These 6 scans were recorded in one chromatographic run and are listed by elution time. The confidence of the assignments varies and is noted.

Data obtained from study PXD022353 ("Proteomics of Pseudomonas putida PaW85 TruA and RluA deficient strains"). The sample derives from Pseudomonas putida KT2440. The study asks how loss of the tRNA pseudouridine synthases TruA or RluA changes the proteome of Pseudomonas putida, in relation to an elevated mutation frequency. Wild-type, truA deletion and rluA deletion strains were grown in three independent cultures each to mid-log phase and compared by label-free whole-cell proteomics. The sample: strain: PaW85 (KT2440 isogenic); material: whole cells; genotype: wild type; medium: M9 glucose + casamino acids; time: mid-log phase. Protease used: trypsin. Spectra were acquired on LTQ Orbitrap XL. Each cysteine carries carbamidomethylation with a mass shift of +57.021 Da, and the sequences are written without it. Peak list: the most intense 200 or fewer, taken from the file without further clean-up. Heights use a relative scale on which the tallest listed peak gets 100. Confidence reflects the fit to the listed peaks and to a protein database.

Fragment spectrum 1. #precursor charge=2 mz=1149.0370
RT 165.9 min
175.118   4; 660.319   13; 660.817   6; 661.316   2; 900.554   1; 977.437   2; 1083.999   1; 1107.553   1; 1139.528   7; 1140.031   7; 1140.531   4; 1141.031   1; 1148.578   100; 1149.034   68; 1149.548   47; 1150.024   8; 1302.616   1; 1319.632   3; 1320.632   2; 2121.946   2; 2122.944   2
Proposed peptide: EGMAQVVFDPDRAETFAAADR via the M+1 peak, toss-up
Peaks accounted for: y1 175.118 | y12++ 660.319 | y12++ 13C 660.817 | y12++ 13C2 661.316 | b9 977.437 | y10 1107.553 | precursor-H2O++ 1139.528 | precursor-H2O++ 13C 1140.031 | precursor-H2O++ 13C2 1140.531 | precursor-H2O++ 13C3 1141.031 | y12 1319.632 | y12 13C 1320.632 | b20 2121.946 | b20 13C 2122.944

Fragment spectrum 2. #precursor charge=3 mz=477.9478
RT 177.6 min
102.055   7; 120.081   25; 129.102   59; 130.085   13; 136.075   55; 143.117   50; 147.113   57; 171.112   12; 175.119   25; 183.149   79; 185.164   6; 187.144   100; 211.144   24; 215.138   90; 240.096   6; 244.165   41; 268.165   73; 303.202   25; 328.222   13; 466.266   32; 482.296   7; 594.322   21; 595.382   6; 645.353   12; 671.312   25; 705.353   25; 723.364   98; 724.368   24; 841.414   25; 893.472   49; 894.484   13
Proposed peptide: TLIPIGIEQYGVK via the M+1 peak, likely / TLLPIGIEQYGVK via the M+1 peak, long shot
Peaks accounted for, assuming the first: imm. E 102.055 | y1-H2O 129.102 | y1-NH3 130.085 | imm. Y 136.075 | int. IG-CO 143.117 | y1 147.113 | int. IG 171.112 | int. IP-CO 183.149 | a2 187.144 | int. IP 211.144 | b2 215.138 | int. PIG 268.165 | y3 303.202 | b3 328.222 | y4 466.266 | y5 594.322 | b6 595.382 | y6-H2O 705.353 | y6 723.364 | y6 13C 724.368 | y8 893.472 | y8 13C 894.484

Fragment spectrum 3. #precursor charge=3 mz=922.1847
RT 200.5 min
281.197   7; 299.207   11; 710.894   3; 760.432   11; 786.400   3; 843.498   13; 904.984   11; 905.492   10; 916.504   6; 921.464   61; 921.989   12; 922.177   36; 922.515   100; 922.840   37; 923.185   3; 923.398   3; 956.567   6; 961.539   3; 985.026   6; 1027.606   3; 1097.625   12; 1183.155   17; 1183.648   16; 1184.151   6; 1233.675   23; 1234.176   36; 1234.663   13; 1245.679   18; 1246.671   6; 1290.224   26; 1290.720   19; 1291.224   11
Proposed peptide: GKLTGNAIRVPTPN[Deamidated]VSMAILNLNLEK, toss-up / GKLTGN[Deamidated]AIRVPTPNVSMAILNLNLEK, long shot
Peaks accounted for, assuming the first: b3-H2O 281.197 | b3 299.207 | b14++ 710.894 | b15++ 760.432 | y7 843.498 | b18++ 904.984 | b18++ 13C 905.492 | precursor-NH3+++ 916.504 | precursor+++ 922.177 | precursor+++ 13C 922.515 | y8 956.567 | b19++ 961.539 | y9 1027.606 | y20++ 1097.625 | y22++ 1183.155 | y22++ 13C 1183.648 | y22++ 13C2 1184.151 | y23++ 1233.675 | y23++ 13C 1234.176 | y11 1245.679 | y11 13C 1246.671 | y24++ 1290.224 | y24++ 13C 1290.720 | y24++ 13C2 1291.224

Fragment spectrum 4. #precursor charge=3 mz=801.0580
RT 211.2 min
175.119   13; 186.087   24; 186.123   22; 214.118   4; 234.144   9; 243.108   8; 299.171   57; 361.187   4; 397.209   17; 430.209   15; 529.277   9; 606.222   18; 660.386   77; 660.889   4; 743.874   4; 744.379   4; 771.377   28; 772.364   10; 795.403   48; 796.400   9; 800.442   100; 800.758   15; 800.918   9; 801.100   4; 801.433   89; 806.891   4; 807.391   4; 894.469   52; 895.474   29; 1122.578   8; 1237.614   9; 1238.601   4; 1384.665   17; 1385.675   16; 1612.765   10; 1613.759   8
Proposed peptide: NAIMVNQPM[Oxidation]FDDIVNNGLYSK via the M+2 peak, likely / NAIMVN[Deamidated]QPM[Oxidation]FDDIVNNGLYSK via the M+1 peak, long shot
Peaks accounted for, assuming the first: b2 186.087 | int. VN-CO 186.123 | int. VN 214.118 | y2 234.144 | int. NQ 243.108 | b3 299.171 | y3 397.209 | b4 430.209 | b5 529.277 | b7 771.377 | y7 795.403 | y7 13C 796.400 | y8 894.469 | y8 13C 895.474 | y10 1122.578 | y11 1237.614 | y12 1384.665 | y12 13C 1385.675

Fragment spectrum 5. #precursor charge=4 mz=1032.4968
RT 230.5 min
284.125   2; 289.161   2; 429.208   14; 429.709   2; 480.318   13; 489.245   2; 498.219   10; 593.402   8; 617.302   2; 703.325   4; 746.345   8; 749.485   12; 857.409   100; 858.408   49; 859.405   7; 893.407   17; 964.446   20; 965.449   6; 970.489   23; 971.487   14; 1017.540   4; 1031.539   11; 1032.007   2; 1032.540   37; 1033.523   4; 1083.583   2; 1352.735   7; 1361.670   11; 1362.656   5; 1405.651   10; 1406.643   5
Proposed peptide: VGKQIAEQYPDLANGIEVTDDVFESPACIAFEQAENR via the M+3 peak, toss-up / VGKQIAEQYPDLAN[Deamidated]GIEVTDDVFESPACIAFEQAENR via the M+2 peak, long shot
Peaks accounted for, assuming the first: y2 289.161 | y4 489.245 | y5 617.302 | y12++ 703.325 | y6 746.345 | y7 893.407 | y8 964.446 | y8 13C 965.449 | b9 1017.540 | y12 1405.651 | y12 13C 1406.643

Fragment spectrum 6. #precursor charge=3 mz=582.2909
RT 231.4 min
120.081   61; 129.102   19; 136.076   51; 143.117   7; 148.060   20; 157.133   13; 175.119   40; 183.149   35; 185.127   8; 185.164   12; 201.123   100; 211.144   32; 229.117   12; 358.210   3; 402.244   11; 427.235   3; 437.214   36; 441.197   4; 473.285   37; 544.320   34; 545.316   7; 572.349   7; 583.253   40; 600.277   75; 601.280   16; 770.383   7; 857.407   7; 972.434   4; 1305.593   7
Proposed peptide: DIPIFSVDSGLYFDR via the M+1 peak, near certain
Peaks accounted for: imm. F 120.081 | imm. Y 136.076 | y1 175.119 | int. IP-CO 183.149 | a2 201.123 | int. IP 211.144 | b2 229.117 | int. PIF 358.210 | y3 437.214 | y4 600.277 | y4 13C 601.280 | y6 770.383 | y7 857.407 | y8 972.434 | y11 1305.593